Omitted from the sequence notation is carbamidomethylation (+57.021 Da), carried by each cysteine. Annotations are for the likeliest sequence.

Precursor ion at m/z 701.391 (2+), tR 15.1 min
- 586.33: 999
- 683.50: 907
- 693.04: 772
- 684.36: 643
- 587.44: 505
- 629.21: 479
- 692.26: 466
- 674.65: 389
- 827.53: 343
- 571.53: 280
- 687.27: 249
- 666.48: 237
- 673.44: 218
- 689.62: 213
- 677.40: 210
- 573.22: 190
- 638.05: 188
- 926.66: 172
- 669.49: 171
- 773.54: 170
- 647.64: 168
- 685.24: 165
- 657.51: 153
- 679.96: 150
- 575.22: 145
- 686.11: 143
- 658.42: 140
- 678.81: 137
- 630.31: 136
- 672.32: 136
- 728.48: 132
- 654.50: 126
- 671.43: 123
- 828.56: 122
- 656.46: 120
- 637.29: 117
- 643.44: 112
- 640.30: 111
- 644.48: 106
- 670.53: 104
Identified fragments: 629.21: y6, 692.26: precursor-H2O^2, 827.53: y8, 926.66: y9, 773.54: b7, 575.22: b5, 630.31: y6 iso1, 728.48: y7, 828.56: y8 iso1, 656.46: b6-H2O
First choice: MESKVVVPAEGKK
Match confidence: 90%
Share of listed intensity explained: 22%
Bonds covered: 4 of 12
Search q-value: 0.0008
Precursor neutral mass: 1400.767 Da

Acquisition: Protease: trypsin. Recorded with CID fragmentation (instrument: LTQ Orbitrap Elite). MS2 resolution: low (0.5 m/z tolerance).